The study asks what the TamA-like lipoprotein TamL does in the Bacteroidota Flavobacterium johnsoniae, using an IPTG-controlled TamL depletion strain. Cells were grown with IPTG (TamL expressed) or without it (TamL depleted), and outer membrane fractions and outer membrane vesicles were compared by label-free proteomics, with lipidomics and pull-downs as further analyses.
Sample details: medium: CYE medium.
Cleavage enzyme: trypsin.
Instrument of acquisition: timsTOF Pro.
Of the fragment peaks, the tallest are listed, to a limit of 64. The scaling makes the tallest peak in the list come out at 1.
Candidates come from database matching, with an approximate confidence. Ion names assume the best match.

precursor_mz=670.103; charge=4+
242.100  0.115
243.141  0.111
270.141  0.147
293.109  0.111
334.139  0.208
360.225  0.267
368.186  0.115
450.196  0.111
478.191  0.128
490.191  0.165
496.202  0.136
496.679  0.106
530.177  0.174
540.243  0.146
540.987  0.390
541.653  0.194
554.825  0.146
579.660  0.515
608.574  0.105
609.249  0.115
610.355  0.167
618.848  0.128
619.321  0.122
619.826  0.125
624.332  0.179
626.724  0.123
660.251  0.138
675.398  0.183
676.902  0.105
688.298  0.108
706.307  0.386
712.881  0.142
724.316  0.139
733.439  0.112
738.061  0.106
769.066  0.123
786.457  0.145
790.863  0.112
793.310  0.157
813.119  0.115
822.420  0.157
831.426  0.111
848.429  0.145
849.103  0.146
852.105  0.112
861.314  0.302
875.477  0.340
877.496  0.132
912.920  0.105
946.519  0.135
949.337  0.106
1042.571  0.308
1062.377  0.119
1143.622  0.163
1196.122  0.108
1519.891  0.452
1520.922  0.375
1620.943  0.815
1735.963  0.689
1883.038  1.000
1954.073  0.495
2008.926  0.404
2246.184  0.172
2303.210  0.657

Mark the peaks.
270.141 = b3-H2O, 334.139 = int(AFD), 360.225 = y3, 540.987 = y15+++, 554.825 = y10++, 618.848 = y11++, 675.398 = y12++, 706.307 = b7-H2O, 724.316 = b7, 1519.891 = y14, 1620.943 = y15, 1735.963 = y16, 1883.038 = y17, 1954.073 = y18, 2246.184 = y20, 2303.210 = y21

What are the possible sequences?
VSTSGYEAFDTGLLQHGKDVIVVNK
Estimated probability: 0.99

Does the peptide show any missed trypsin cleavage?
1, located after K18.

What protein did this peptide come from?
3-hydroxyacyl-CoA dehydrogenase (BKM63_23045, A0A1J7BM10), residues 656 to 680; it is shared, with other genes numbering 1.

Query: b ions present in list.
b7.

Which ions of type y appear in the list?
y3, y10, y11, y12, y14, y15, y16, y17, y18, y20 and y21.